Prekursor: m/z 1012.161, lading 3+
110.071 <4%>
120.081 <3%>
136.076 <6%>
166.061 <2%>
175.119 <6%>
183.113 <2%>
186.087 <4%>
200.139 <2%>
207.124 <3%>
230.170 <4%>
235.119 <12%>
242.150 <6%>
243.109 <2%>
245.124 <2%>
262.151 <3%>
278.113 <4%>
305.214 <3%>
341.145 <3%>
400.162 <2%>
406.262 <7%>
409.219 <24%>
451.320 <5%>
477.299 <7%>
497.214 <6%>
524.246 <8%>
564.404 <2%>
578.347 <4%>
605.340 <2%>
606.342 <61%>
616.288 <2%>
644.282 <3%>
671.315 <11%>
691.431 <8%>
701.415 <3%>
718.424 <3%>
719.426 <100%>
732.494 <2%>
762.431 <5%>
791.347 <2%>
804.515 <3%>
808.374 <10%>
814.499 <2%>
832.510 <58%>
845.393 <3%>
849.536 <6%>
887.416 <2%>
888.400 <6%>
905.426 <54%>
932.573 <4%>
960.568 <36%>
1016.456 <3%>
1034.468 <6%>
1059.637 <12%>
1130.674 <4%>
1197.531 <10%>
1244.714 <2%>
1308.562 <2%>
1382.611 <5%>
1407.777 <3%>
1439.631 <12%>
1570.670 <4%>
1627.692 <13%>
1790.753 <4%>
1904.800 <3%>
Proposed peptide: [+304.2071]-TAELLQVANYGMGGQYEPHFDFSR
Confidence: 0.99
Calculated monoisotopic mass: 3033.4615 Da | Protein match: Prolyl 4-hydroxylase subunit alpha-2 (P4ha2, Q60716) | Organism: Mus musculus | Precursor neutral mass: 3033.461 Da | Order not fixed by the main ion series: G14-Q15
Peak labels: 110.071 immonium H | 120.081 immonium F | 136.076 immonium Y | 175.119 y1+ | 186.087 internal AN | 207.124 internal PH-CO | 235.119 internal PH | 242.150 internal LQ | 243.109 internal GGQ | 245.124 y2-NH3+ | 262.151 y2+ | 278.113 internal NY | 305.214 cleaved tag | 400.162 internal HFD | 406.262 b1+ | 409.219 y3+ | 477.299 b2+ | 497.214 internal PHFD | 524.246 y4+ | 578.347 a3+ | 606.342 b3+ | 644.282 internal PHFDF | 671.315 y5+ | 691.431 a4+ | 701.415 b4-H2O+ | 719.426 b4+ | 791.347 y6-NH3+ | 804.515 a5+ | 808.374 y6+ | 814.499 b5-H2O+ | 832.510 b5+ | 887.416 y7-H2O+ | 888.400 y7-NH3+ | 905.426 y7+ | 932.573 a6+ | 960.568 b6+ | 1016.456 y8-H2O+ | 1034.468 y8+ | 1059.637 b7+ | 1130.674 b8+ | 1197.531 y9+ | 1244.714 b9+ | 1308.562 y10-NH3+ | 1382.611 y11+ | 1407.777 b10+ | 1439.631 y12+ | 1570.670 y13+ | 1627.692 y14+ | 1790.753 y15+ | 1904.800 y16+

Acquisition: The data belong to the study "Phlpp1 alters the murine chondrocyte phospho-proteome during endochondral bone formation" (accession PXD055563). This sample is of Mus musculus origin. Sample conditions: material: chondrocytes; extract: total protein (unenriched); fraction: 07. Proteolysis: trypsin. The peptides were measured on Orbitrap Fusion Lumos.